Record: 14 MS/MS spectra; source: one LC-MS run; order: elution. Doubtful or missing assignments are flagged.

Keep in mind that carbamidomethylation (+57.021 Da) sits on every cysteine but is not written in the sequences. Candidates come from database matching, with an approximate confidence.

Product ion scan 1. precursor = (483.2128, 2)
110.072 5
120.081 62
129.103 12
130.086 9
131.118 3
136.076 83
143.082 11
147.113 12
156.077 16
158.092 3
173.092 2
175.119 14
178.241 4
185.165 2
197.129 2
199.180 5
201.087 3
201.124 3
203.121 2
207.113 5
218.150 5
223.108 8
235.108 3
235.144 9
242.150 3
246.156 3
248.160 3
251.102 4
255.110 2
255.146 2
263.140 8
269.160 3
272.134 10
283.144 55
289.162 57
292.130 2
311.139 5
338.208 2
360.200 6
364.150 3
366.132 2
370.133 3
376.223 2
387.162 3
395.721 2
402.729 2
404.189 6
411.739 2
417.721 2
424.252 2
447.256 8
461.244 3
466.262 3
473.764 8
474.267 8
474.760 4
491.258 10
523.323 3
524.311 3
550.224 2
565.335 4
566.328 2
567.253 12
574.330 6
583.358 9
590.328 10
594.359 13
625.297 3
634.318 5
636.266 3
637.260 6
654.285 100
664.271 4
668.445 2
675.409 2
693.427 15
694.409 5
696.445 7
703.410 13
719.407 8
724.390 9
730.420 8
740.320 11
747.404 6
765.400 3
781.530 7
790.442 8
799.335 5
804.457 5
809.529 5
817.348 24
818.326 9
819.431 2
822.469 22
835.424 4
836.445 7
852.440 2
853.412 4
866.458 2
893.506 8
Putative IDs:
  FYSYDNR via the M+1 peak (confident)
Peak identities: 175.119 y1 | 289.162 y2 | 404.189 y3 | 567.253 y4 | 654.285 y5 | 817.348 y6 | 311.139 b2 | 158.092 y1-17 | 272.134 y2-17 | 387.162 y3-17 | 550.224 y4-17 | 637.260 y5-17 | 799.335 y6-18 | 283.144 a2 | 223.108 internal YS-28 | 251.102 internal YS | 366.132 internal SYD | 120.081 immonium F | 136.076 immonium Y

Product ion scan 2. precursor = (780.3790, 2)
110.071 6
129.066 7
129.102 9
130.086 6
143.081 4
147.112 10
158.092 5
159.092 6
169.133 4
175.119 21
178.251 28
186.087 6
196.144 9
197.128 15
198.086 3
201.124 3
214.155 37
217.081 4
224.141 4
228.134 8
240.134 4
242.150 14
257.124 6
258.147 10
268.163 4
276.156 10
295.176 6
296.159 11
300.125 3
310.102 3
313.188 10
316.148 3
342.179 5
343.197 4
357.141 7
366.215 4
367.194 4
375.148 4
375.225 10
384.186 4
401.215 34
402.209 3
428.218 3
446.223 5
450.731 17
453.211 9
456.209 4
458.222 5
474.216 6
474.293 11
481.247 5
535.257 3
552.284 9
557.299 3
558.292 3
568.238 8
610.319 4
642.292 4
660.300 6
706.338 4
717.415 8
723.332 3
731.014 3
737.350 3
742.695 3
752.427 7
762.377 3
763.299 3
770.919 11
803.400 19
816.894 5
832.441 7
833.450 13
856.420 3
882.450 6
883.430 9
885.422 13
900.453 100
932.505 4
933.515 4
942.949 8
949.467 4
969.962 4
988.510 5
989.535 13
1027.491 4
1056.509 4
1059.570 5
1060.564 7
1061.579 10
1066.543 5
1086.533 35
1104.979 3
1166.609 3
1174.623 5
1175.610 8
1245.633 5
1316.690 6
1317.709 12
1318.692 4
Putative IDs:
  TDTGVWPPSSTAQGR (confident)
Peak identities: 175.119 y1 | 803.400 y8 | 402.209 y8^2+ | 900.453 y9 | 450.731 y9^2+ | 1086.533 y10 | 217.081 b2 | 375.148 b4 | 474.216 b5 | 660.300 b6 | 158.092 y1-17 | 882.450 y9-18 | 883.430 y9-17 | 535.257 y10-17^2+ | 357.141 b4-18 | 456.209 b5-18 | 642.292 b6-18 | 446.223 a5 | 240.134 internal TGV-18 | 257.124 internal AQG | 258.147 internal TGV | 159.092 immonium W

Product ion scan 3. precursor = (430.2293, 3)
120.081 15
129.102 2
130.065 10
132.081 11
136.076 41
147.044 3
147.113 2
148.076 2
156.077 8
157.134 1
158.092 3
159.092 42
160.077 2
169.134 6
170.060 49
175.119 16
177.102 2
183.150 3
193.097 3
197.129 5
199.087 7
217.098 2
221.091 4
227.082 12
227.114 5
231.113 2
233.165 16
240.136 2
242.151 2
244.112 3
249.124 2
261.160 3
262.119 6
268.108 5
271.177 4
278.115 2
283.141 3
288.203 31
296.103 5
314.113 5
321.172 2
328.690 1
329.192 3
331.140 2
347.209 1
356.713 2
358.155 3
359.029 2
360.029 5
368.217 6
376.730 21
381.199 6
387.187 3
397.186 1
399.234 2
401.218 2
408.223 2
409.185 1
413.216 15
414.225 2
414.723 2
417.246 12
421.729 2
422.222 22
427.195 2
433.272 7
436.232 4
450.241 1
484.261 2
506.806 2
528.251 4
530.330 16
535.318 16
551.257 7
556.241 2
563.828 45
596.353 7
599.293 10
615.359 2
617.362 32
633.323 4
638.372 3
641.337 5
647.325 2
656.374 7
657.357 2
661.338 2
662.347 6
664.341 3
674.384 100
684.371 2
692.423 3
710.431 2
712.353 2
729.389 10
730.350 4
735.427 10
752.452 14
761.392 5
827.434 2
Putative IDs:
  EFLASVSHELR via the M+1 peak (possible)
Peak identities: 175.119 y1 | 288.203 y2 | 417.246 y3 | 641.337 y5 | 321.172 y5^2+ | 827.434 y7 | 414.225 y7^2+ | 158.092 y1-17 | 271.177 y2-17 | 399.234 y3-18 | 249.124 a2 | 120.081 immonium F | 414.723 y7^2+ isotope

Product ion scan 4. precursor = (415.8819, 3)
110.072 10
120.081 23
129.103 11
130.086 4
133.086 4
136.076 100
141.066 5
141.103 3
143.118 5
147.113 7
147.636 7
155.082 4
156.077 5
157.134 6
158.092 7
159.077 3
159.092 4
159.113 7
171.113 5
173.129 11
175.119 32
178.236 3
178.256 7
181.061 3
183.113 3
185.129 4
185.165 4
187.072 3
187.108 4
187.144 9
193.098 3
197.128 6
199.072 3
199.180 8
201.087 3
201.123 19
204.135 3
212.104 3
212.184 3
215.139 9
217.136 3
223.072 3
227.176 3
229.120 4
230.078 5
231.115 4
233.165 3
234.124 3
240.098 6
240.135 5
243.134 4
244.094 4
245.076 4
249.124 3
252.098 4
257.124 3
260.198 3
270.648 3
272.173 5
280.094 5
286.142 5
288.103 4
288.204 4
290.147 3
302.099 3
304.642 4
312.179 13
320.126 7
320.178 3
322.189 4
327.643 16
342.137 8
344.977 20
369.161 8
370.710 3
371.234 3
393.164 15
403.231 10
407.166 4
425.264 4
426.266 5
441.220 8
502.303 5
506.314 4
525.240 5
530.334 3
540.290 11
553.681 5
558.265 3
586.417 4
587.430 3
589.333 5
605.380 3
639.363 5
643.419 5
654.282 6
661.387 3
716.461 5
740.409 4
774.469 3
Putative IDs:
  EDLFTVVHER via the M+1 peak (likely)
Peak identities: 175.119 y1 | 441.220 y3 | 540.290 y4 | 270.648 y4^2+ | 639.363 y5 | 320.178 y5^2+ | 740.409 y6 | 370.710 y6^2+ | 245.076 b2 | 158.092 y1-17 | 110.072 immonium H | 120.081 immonium F

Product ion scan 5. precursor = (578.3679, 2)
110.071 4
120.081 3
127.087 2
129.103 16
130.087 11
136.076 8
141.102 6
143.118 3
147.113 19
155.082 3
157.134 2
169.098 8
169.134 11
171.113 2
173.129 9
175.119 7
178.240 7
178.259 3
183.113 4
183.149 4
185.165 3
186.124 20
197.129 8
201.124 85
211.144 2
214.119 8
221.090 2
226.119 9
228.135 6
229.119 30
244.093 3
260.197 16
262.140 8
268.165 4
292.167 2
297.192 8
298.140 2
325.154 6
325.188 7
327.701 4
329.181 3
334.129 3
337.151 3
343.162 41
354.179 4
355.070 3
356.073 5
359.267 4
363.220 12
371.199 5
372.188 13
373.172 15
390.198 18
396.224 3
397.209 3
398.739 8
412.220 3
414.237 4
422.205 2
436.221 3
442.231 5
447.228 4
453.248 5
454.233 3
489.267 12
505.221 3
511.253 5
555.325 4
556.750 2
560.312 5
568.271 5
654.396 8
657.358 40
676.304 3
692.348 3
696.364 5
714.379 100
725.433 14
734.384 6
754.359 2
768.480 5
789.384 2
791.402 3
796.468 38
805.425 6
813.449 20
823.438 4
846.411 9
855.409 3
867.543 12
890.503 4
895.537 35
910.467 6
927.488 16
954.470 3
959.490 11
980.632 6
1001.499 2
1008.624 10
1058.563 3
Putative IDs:
  RVDAIVAAVIK via the M+1 peak (confident)
Peak identities: 147.113 y1 | 260.197 y2 | 359.267 y3 | 555.325 b5 | 654.396 b6 | 327.701 b6^2+ | 725.433 b7 | 363.220 b7^2+ | 796.468 b8 | 398.739 b8^2+ | 895.537 b9 | 1008.624 b10 | 129.103 y1-18 | 130.087 y1-17 | 354.179 b3-17 | 768.480 a8 | 867.543 a9 | 980.632 a10

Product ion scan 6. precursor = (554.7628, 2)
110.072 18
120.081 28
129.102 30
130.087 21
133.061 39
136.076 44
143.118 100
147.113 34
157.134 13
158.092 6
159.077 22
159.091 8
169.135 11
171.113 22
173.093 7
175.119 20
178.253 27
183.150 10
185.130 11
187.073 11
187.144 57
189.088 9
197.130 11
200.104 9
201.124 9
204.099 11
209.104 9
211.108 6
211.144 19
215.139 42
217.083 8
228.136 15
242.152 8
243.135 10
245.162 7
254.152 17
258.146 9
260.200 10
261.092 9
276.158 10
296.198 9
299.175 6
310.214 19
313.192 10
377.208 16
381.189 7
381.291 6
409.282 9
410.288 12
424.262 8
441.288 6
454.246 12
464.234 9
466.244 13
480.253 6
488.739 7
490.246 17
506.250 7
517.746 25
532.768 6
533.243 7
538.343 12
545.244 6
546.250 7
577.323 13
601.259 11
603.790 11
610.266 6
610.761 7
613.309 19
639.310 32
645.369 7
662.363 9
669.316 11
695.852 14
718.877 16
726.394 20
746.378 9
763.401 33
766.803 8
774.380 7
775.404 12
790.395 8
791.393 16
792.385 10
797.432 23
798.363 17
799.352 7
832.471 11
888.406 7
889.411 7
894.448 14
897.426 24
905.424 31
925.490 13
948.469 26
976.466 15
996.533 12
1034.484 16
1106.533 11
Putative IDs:
  DAFRPFGNAN (possible)
Peak identities: 133.061 y1 | 204.099 y2 | 775.404 y7 | 187.073 b2 | 490.246 b4 | 791.393 b7 | 905.424 b8 | 976.466 b9 | 488.739 b9^2+ | 888.406 b8-17 | 159.077 a2 | 546.250 prec-17^2+ | 120.081 immonium F | 889.411 b8-17 isotope

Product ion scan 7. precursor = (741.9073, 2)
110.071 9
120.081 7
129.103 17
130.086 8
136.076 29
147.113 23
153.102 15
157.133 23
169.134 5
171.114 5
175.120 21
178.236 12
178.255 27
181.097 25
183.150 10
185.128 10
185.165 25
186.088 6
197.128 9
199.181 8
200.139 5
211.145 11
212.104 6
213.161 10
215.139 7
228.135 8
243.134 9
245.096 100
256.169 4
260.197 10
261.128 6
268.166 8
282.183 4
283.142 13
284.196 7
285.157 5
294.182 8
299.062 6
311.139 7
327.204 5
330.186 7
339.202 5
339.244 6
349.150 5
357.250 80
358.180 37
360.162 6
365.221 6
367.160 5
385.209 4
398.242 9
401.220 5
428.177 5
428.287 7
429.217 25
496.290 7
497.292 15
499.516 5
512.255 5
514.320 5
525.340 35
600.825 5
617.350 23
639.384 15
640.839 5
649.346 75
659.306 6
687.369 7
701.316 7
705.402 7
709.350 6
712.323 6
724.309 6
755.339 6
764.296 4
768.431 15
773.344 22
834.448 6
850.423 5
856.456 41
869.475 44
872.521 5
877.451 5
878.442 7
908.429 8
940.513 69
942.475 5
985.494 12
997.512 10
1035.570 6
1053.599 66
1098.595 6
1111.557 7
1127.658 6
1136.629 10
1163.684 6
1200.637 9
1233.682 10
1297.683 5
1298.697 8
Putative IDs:
  ALPM[Oxidation]IATENPAPLK via the M+1 peak (confident)
Peak identities: 147.113 y1 | 260.197 y2 | 357.250 y3 | 428.287 y4 | 525.340 y5 | 639.384 y6 | 768.431 y7 | 869.475 y8 | 940.513 y9 | 1053.599 y10 | 1200.637 y11 | 600.825 y11^2+ | 1297.683 y12 | 649.346 y12^2+ | 185.128 b2 | 282.183 b3 | 429.217 b4 | 129.103 y1-18 | 130.086 y1-17 | 1136.629 y11-64 | 1233.682 y12-64 | 617.350 y12-64^2+ | 640.839 y12-17^2+ | 365.221 b4-64 | 157.133 a2 | 401.220 a4 | 283.142 internal NPA | 358.180 internal LPM[Oxidation] | 659.306 internal PM[Oxidation]IATE | 1298.697 y12 isotope

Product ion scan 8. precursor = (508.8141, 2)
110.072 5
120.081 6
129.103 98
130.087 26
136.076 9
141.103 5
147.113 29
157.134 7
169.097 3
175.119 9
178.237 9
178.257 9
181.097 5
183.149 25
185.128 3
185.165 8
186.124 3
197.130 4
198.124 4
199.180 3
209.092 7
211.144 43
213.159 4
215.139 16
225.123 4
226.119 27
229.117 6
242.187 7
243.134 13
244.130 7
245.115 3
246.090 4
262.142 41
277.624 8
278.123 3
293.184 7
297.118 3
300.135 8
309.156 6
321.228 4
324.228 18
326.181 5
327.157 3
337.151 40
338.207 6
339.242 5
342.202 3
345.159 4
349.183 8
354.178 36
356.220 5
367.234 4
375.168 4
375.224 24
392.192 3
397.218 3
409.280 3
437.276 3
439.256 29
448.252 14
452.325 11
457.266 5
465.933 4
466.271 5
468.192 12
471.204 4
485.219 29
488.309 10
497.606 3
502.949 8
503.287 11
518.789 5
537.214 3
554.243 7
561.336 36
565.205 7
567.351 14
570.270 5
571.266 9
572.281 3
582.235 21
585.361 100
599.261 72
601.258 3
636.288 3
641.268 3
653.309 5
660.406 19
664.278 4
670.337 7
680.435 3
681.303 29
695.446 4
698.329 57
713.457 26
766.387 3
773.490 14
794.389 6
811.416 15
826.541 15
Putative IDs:
  ELLVLVSSR via the M+1 peak (probable)
Peak identities: 175.119 y1 | 349.183 y3 | 448.252 y4 | 561.336 y5 | 660.406 y6 | 773.490 y7 | 243.134 b2 | 356.220 b3 | 225.123 b2-18 | 338.207 b3-18 | 437.276 b4-18 | 215.139 a2

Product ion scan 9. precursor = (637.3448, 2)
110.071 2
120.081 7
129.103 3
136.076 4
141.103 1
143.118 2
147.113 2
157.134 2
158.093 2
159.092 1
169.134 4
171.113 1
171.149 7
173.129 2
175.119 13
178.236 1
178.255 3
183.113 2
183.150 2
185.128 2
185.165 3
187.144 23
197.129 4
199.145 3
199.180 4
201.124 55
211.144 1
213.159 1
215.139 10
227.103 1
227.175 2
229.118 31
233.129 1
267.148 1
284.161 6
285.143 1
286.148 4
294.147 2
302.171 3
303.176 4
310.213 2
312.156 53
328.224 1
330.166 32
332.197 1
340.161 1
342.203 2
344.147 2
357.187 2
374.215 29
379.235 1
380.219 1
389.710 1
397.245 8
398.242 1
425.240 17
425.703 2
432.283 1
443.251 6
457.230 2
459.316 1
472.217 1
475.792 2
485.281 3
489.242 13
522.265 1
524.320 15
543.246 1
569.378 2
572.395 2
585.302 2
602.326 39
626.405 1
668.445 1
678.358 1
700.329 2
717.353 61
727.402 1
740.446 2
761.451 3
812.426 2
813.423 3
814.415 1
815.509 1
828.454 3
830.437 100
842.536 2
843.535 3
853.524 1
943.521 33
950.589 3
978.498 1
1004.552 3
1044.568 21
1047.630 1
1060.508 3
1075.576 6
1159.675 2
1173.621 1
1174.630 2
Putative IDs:
  DLTILDLDAQR via the M+1 peak (confident)
Peak identities: 175.119 y1 | 303.176 y2 | 374.215 y3 | 489.242 y4 | 602.326 y5 | 717.353 y6 | 830.437 y7 | 943.521 y8 | 1044.568 y9 | 229.118 b2 | 330.166 b3 | 443.251 b4 | 158.093 y1-17 | 286.148 y2-17 | 357.187 y3-17 | 472.217 y4-17 | 585.302 y5-17 | 700.329 y6-17 | 812.426 y7-18 | 312.156 b3-18 | 425.240 b4-18 | 201.124 a2 | 302.171 a3 | 187.144 internal LT-28 | 197.129 internal LT-18 | 199.180 internal IL-28 | 215.139 internal LT | 227.175 internal IL | 310.213 internal LTI-18 | 328.224 internal LTI | 342.203 internal ILD | 344.147 internal DLD | 457.230 internal LDLD | 813.423 y7-18 isotope

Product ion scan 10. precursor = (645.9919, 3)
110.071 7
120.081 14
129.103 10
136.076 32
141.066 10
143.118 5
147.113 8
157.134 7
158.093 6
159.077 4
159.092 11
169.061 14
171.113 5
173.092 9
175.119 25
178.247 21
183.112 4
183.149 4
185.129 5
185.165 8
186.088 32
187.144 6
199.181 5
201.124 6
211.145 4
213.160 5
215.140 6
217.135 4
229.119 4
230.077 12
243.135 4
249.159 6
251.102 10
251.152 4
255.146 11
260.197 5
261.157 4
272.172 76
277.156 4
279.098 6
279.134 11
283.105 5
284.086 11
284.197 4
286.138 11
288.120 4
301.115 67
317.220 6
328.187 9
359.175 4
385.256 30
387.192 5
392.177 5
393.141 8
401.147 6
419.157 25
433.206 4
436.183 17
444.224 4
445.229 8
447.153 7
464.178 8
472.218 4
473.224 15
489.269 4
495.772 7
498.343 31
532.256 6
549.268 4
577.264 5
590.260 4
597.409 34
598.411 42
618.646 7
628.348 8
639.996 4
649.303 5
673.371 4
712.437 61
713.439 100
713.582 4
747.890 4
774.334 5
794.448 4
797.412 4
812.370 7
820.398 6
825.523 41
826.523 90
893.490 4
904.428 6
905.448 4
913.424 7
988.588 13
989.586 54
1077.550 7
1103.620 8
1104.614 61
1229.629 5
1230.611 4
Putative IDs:
  LGLLDPANVETYCGDGLK via the M+1 peak (likely)
Peak identities: 147.113 y1 | 260.197 y2 | 317.220 y3 | 489.269 y5 | 649.303 y6 | 812.370 y7 | 913.424 y8 | 171.113 b2 | 284.197 b3 | 794.448 b8 | 129.103 y1-18 | 143.118 a2 | 639.996 prec-17^3+ | 136.076 immonium Y

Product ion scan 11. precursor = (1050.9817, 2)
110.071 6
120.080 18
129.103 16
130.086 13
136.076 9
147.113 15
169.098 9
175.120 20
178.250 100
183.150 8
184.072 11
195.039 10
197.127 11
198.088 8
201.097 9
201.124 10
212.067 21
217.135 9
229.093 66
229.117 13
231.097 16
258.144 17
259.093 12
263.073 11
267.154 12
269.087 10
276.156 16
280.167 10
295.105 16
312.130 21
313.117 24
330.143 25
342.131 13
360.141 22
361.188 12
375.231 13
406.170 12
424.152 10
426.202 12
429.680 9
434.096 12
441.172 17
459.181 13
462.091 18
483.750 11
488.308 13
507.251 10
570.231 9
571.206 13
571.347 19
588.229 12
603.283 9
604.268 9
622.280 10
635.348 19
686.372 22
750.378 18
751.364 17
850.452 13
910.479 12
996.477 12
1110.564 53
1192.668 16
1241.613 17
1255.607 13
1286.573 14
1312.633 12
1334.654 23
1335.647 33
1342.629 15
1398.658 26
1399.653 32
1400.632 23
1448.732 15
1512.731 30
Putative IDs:
  NNTEELGSEEFVDM[Oxidation]LVEK via the M+2 peak (confident)
Peak identities: 147.113 y1 | 276.156 y2 | 375.231 y3 | 488.308 y4 | 635.348 y5 | 750.378 y6 | 1398.658 y12 | 229.093 b2 | 330.143 b3 | 459.181 b4 | 588.229 b5 | 129.103 y1-18 | 130.086 y1-17 | 258.144 y2-18 | 571.347 y5-64 | 686.372 y6-64 | 1334.654 y12-64 | 212.067 b2-17 | 312.130 b3-18 | 313.117 b3-17 | 441.172 b4-18 | 571.206 b5-17 | 201.097 a2 | 342.131 internal TEE-18 | 360.141 internal TEE | 120.080 immonium F | 1335.647 y12-64 isotope | 1399.653 y12 isotope

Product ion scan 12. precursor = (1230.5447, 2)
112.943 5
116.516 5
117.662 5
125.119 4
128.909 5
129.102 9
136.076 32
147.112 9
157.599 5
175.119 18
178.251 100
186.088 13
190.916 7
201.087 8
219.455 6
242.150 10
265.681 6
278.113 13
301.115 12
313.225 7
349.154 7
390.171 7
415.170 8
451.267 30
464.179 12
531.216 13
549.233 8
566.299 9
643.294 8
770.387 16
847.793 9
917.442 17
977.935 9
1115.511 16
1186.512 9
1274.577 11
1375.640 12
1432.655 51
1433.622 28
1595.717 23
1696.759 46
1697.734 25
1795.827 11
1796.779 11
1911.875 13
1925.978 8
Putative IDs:
  EAYNADVTYGTNNEFGFDYLR via the M+1 peak (confident)
Peak identities: 175.119 y1 | 451.267 y3 | 566.299 y4 | 770.387 y6 | 917.442 y7 | 1274.577 y10 | 1375.640 y11 | 1432.655 y12 | 1595.717 y13 | 1696.759 y14 | 1795.827 y15 | 201.087 b2 | 549.233 b5 | 531.216 b5-18 | 186.088 internal NA | 278.113 internal YN | 301.115 internal NAD | 349.154 internal AYN | 464.179 internal YNAD | 136.076 immonium Y

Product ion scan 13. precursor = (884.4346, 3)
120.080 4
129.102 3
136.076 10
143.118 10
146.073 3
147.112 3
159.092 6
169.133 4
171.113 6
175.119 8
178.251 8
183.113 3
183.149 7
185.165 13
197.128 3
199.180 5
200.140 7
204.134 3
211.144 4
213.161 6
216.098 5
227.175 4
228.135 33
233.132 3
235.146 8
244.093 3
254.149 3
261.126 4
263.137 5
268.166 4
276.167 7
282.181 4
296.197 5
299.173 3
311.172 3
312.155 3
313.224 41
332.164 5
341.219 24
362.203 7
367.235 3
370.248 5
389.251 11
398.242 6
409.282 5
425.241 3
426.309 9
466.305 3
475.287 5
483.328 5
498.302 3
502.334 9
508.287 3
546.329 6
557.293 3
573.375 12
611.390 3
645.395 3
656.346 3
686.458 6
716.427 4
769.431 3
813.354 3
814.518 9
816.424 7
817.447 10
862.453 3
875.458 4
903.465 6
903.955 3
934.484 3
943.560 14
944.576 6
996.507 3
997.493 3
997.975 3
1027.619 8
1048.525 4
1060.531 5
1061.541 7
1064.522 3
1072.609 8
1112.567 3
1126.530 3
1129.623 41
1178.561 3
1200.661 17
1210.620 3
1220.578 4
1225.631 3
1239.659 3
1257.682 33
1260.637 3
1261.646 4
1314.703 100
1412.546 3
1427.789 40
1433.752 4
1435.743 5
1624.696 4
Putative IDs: none found

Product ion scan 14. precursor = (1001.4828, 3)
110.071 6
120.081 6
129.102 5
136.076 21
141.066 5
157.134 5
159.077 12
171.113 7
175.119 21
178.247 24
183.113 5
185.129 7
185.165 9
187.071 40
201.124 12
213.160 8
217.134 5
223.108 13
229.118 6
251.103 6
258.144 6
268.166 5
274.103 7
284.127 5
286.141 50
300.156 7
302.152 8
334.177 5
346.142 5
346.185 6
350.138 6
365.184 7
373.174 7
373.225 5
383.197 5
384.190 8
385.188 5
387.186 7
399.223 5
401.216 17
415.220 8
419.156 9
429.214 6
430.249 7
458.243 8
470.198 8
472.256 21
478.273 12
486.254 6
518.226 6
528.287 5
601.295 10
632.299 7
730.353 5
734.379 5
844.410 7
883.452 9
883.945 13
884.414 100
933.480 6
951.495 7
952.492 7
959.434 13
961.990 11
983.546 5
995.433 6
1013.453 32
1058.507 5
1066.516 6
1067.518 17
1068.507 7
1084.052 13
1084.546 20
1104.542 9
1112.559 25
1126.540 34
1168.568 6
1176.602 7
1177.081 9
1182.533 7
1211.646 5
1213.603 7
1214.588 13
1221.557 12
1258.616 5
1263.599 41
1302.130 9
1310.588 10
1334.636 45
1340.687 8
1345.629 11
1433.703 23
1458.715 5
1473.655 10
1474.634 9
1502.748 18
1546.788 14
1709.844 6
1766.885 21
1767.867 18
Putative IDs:
  GEVLSYEGPFGVGYLVAHLEPGEEAPER via the M+1 peak (probable)
Peak identities: 175.119 y1 | 401.216 y3 | 472.256 y4 | 601.295 y5 | 884.414 y8 | 1013.453 y9 | 1126.540 y10 | 1263.599 y11 | 632.299 y11^2+ | 1334.636 y12 | 1433.703 y13 | 1546.788 y14 | 1709.844 y15 | 1766.885 y16 | 883.945 y16^2+ | 933.480 y17^2+ | 961.990 y18^2+ | 1084.052 y20^2+ | 1112.559 y21^2+ | 1177.081 y22^2+ | 1258.616 y23^2+ | 1302.130 y24^2+ | 187.071 b2 | 286.141 b3 | 399.223 b4 | 486.254 b5 | 384.190 y3-17 | 1168.568 y22-17^2+ | 159.077 a2 | 258.144 a3 | 171.113 internal VA | 183.113 internal LS-18 | 185.165 internal VL-28 | 201.124 internal LS | 213.160 internal VL | 223.108 internal SY-28 | 229.118 internal EV | 251.103 internal SY | 284.127 internal EGP | 302.152 internal GPF | 334.177 internal GYL | 350.138 internal YEG | 458.243 internal PFGVG | 110.071 immonium H | 120.081 immonium F | 136.076 immonium Y | 1084.546 y20^2+ isotope

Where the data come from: Derived from Moorella thermoacetica ATCC 39073. Recorded for this sample: strain: ATCC 39073. Protease for the digest: trypsin. Instrument = Orbitrap Fusion Lumos; fragmentation = HCD.